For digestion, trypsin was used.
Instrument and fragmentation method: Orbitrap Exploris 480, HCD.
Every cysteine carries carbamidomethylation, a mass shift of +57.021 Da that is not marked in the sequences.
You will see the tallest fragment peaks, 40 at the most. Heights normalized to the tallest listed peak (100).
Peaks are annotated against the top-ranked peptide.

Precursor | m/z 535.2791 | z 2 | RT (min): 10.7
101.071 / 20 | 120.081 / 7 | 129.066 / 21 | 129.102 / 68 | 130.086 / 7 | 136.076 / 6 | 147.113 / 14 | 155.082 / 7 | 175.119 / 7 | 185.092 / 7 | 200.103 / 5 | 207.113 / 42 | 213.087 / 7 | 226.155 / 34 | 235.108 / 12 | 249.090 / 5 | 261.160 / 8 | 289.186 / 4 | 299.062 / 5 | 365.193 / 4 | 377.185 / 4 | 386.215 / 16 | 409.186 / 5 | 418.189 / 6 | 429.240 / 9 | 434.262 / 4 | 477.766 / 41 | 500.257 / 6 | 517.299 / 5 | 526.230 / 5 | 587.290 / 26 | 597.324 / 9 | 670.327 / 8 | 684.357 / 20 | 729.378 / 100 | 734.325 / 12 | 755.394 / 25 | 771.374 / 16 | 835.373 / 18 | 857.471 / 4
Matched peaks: 729.378 y7, 129.102 y1-H2O, 477.766 y9 2+, 147.113 y1, 429.240 y8 2+, 213.087 b2, 185.092 a2, 130.086 y1-NH3, 517.299 y5, 365.193 y7 2+, 857.471 y8, 289.186 y3
Likeliest peptide: DPKPDVEAAK
P(correct): 99%
Molecular formula: C46H76N12O17 | Intensity explained: 43% | Backbone bonds with an ion: 6 of 9 | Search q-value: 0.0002 | Observed mass: 1068.544 Da | Order not shown by the fragments: P4-D5, V6-E7
Probably co-isolated: SFTM(ox)SNPNR, 2+, precursor 535.24. Ions: 175.119 y1, 235.108 b2, 386.215 y3, 500.257 y4, 587.290 y5, 734.325 y6, 835.373 y7